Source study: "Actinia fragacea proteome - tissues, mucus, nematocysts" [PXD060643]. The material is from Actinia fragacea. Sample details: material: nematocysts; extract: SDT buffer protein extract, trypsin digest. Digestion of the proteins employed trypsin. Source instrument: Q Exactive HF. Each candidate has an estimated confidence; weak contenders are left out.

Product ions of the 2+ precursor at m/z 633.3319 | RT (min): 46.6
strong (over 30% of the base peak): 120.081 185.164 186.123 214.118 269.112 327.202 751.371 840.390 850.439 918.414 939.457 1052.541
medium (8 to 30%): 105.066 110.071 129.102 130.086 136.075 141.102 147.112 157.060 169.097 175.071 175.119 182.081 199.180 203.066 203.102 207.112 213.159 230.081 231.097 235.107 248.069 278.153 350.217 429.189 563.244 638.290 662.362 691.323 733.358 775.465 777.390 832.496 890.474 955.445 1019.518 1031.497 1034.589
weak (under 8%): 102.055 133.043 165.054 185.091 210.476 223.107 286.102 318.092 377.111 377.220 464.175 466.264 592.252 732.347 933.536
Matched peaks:
mz,ion
147.11,y1
278.15,y2
377.22,y3
840.39,y7
939.46,y8
1052.54,y9
214.12,b2
327.20,b3
129.10,y1-H2O
130.09,y1-NH3
466.26,b5-NH3
186.12,a2
464.18,GENY internal
102.06,imm E
136.08,imm Y
Leading candidate: NVLVGENYVMK
Chance of being right: 99%
Close rivals: nothing close
Mods: none
Calculated mass: 1264.6486 Da
Mass error: +0.5 ppm
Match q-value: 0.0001
Measured neutral mass: 1264.649 Da
Order not fixed by the main ion series: N1-V2, G5-Y8